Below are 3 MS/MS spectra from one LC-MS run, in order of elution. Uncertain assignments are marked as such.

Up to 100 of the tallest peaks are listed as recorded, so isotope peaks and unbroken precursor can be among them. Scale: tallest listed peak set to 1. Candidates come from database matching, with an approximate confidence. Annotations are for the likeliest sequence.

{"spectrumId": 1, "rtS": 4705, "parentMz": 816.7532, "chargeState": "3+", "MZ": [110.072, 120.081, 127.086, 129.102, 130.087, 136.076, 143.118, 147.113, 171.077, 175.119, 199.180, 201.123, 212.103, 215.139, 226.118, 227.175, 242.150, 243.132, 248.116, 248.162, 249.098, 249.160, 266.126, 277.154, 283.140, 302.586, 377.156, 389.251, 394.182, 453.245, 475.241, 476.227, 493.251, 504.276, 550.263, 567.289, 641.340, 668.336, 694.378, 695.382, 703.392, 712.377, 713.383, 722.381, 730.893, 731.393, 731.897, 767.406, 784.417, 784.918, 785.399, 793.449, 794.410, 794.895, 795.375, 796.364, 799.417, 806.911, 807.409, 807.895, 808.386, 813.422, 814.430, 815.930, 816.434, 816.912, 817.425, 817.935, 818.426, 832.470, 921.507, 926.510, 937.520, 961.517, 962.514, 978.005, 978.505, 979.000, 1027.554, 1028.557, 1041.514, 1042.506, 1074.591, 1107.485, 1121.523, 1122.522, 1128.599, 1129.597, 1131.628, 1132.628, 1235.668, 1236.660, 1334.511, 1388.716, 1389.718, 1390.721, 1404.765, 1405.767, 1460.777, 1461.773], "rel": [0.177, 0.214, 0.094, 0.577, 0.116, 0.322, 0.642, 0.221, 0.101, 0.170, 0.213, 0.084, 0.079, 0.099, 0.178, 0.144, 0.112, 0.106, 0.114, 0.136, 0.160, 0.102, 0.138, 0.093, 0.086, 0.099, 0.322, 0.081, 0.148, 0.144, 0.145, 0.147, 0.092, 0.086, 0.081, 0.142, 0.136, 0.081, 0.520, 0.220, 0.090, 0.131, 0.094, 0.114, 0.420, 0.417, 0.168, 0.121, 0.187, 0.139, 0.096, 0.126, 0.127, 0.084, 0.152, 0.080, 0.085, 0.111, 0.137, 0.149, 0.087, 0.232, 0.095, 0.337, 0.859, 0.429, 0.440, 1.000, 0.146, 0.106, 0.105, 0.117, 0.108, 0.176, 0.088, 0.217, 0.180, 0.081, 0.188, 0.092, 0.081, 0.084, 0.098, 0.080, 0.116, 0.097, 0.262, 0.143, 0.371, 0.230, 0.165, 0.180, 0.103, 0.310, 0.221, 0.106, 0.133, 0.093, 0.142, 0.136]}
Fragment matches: 110.07 [Imm-H] | 136.08 [Imm-Y] | 175.12 [y1] | 212.10 [internal-PGG] | 248.12 [b2-H2O] | 249.10 [b2-NH3] | 266.13 [b2] | 377.16 [b3-NH3] | 389.25 [y3] | 394.18 [b3] | 453.25 [internal-LQNP] | 475.24 [b4-H2O] | 476.23 [b4-NH3] | 493.25 [b4] | 504.28 [y4] | 567.29 [internal-PGGLQN] | 641.34 [y5] | 712.38 [y6] | 713.38 [y6 isotope] | 799.42 [b8-H2O] | 806.91 [y14-H2O^2] | 807.41 [y14-NH3^2] | 813.42 [y7] | 814.43 [y7 isotope] | 926.51 [y8] | 978.01 [y18^2] | 978.51 [y18^2 isotope] | 979.00 [y18^2 2nd isotope] | 1027.55 [y9] | 1028.56 [y9 isotope] | 1041.51 [b10-H2O] | 1042.51 [b10-NH3] | 1128.60 [y10] | 1129.60 [y10 isotope] | 1388.72 [y12] | 1389.72 [y12 isotope] | 1390.72 [y12 2nd isotope]
Plausible peptides:
- QHQVPGGLQNPYTTLTAHDLTR at M+1 (0.99)

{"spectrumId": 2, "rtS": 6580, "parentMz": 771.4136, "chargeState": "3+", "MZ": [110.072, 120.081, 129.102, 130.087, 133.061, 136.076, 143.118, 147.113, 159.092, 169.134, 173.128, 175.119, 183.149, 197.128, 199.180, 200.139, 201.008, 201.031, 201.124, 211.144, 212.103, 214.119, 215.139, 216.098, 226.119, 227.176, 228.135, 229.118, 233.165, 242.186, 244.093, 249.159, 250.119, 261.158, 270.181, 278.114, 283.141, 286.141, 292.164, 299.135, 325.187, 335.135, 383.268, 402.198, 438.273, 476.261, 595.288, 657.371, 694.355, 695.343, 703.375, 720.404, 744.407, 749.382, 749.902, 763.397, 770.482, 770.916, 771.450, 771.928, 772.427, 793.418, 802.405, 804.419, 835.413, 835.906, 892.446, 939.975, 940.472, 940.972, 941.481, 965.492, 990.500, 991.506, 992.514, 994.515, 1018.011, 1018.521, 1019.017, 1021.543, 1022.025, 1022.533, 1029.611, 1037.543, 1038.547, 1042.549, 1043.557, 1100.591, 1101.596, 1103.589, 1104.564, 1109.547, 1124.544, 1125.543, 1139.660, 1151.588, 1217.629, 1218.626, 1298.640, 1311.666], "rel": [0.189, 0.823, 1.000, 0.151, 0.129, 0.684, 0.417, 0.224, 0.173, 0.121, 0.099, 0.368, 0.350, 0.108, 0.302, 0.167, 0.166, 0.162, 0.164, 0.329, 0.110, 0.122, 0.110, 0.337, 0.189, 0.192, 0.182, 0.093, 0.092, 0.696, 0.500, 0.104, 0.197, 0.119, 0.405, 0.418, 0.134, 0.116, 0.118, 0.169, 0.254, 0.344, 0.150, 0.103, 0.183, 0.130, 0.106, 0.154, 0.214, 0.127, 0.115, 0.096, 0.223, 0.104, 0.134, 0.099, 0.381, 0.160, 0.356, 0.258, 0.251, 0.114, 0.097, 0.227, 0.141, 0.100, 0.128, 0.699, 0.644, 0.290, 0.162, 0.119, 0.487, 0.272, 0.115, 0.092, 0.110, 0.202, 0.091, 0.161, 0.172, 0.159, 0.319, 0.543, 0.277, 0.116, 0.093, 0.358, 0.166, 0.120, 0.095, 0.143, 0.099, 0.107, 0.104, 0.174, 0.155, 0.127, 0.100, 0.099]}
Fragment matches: 110.07 [Imm-H] | 120.08 [Imm-F] | 129.10 [a1] | 175.12 [y1] | 216.10 [internal-AGS] | 226.12 [internal-PAG] | 242.19 [a2] | 270.18 [b2] | 286.14 [internal-LGD] | 383.27 [b3] | 657.37 [y7] | 744.41 [y8] | 749.38 [y15^2] | 835.41 [y17^2] | 965.49 [y19^2] | 1022.03 [y20^2] | 1022.53 [y20^2 isotope] | 1311.67 [y13]
Plausible peptides:
- (+57.02)-VLLFLGDSVTTDHISPAGSIGR (0.35)
- something unlisted (0.65)

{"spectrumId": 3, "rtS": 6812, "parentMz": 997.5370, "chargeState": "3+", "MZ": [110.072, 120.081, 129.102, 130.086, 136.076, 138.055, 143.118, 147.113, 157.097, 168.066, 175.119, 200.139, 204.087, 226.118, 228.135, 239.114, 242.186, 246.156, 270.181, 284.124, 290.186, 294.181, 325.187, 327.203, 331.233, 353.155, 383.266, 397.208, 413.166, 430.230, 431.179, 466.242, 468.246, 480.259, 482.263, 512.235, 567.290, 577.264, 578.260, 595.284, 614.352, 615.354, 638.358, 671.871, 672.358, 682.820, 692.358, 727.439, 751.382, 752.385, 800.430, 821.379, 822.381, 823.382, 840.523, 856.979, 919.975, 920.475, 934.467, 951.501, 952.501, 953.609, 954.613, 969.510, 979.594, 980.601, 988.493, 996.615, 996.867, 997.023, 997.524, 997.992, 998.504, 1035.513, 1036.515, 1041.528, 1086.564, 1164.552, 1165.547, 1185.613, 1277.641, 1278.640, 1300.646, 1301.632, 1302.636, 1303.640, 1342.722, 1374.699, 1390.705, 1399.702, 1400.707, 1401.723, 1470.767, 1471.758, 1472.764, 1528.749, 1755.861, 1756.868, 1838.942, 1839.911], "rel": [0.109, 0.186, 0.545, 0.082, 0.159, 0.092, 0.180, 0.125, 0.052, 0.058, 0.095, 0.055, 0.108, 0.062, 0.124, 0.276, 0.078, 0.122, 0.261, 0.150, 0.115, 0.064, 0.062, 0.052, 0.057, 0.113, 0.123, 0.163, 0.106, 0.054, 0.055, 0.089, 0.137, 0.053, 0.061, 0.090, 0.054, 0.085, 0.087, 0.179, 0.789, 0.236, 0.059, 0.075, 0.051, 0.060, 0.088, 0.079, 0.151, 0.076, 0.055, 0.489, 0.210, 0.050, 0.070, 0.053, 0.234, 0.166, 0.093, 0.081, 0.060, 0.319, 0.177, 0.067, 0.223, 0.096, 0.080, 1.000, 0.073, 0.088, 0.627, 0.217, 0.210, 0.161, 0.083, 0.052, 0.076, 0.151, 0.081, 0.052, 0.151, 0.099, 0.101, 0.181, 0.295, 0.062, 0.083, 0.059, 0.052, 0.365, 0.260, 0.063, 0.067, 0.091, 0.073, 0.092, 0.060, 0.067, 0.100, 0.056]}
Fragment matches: 136.08 [Imm-Y] | 175.12 [y1] | 242.19 [b2] | 246.16 [y2] | 800.43 [b15^2] | 821.38 [y7] | 822.38 [y7 isotope] | 823.38 [y7 2nd isotope] | 856.98 [b16^2] | 934.47 [y8] | 1035.51 [y9] | 1036.52 [y9 isotope] | 1164.55 [y10] | 1165.55 [y10 isotope] | 1277.64 [y11] | 1278.64 [y11 isotope] | 1374.70 [y25^2] | 1390.71 [y12] | 1399.70 [b26-NH3^2]
Plausible peptides:
- LKPGDLVGVNKDSYLILETLPAEYDAR at M+1 (0.90)

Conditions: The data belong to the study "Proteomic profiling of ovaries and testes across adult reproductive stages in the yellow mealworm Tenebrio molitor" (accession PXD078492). Material from Tenebrio molitor was analysed. Recorded for this sample: material: ovary; time: 1 days post-eclosion. The proteins had been digested by trypsin. The measurements used Q Exactive HF as the mass spectrometer and HCD for fragmentation.